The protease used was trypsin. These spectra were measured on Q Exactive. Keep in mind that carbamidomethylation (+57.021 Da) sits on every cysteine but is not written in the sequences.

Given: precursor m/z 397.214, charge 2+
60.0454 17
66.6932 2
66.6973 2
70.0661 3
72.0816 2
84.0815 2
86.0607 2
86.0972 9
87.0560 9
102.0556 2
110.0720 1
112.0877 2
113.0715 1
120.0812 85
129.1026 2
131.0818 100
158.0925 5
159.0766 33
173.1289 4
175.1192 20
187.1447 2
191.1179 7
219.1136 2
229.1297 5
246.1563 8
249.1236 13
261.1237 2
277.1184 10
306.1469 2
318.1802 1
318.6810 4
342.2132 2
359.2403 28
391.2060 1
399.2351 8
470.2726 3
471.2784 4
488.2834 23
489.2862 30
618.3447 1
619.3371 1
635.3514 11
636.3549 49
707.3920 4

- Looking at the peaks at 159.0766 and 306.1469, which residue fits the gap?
  Taking the difference yields 147.0703, in agreement with phenylalanine (F), residue mass 147.0684.

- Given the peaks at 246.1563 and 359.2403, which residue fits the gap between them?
  Between the peaks lies a gap of 113.0840, matching leucine or isoleucine (L/I), for which the residue mass is 113.0841.

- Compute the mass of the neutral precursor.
  792.413 Da [(m/z − 1.00728) × 2].

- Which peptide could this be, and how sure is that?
    SAFELAR (almost certain)

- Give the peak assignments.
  {"a1": 60.0454, "immonium L/I": 86.0972, "immonium E": 102.0556, "immonium R-17": 112.0877, "immonium F": 120.0812, "a2": 131.0818, "y1-17": 158.0925, "b2": 159.0766, "y1": 175.1192, "int. AF-28": 191.1179, "int. AF": 219.1136, "y2-17": 229.1297, "y2": 246.1563, "int. FE-28": 249.1236, "int. FE": 277.1184, "b3": 306.1469, "y5^2": 318.1802, "y3-17": 342.2132, "y3": 359.2403, "y4-18": 470.2726, "y4": 488.2834, "y5": 635.3514}

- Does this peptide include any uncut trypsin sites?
  It has none.

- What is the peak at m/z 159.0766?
  At m/z 159.0766: b2, corresponding to the first 2 residues (SA), charge 1+.

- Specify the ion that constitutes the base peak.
  That peak, m/z 131.0818, is a2: the first 2 residues (SA), charge 1+, minus CO.